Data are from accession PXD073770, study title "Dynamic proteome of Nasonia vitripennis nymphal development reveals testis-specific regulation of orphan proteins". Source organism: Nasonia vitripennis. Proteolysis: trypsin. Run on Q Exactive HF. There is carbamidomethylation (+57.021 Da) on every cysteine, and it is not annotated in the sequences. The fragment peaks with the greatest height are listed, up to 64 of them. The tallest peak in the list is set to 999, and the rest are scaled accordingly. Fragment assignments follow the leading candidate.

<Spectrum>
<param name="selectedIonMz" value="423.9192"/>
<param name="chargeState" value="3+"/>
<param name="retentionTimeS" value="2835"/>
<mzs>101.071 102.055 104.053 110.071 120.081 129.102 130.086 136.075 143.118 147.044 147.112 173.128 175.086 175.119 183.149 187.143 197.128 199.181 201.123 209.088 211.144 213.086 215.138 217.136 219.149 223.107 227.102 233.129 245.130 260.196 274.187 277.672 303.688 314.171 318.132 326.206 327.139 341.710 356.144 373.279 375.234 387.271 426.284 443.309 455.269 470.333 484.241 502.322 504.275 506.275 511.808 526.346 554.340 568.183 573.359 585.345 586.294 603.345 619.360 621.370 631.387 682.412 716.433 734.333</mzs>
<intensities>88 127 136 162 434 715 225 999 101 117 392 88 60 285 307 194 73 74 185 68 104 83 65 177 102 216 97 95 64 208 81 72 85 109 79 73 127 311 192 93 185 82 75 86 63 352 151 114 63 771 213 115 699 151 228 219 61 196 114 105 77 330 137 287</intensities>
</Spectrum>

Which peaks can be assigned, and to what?
175.12 y1; 375.23 y3; 506.28 y4; 619.36 y5; 426.28 b4; 554.34 b5; 277.67 b5 2+; 245.13 y4-NH3 2+; 120.08 b2-NH3 2+; 526.35 a5; 455.27 int RIGQ; 101.07 Q immonium; 104.05 M immonium

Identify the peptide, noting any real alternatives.
* VRIGQPIMSIR (confidence 99%)

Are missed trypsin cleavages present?
1, after R2.

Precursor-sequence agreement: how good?
From the calculated m/z, 423.9202, an error of -2.3 ppm follows.

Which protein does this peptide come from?
Large ribosomal subunit protein uL16 (100120189, A0A7M7GGK3), residues 129 to 139.

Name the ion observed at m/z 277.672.
You are looking at b5 2+ at m/z 277.672, which corresponds to the first 5 residues (VRIGQ), charge 2+.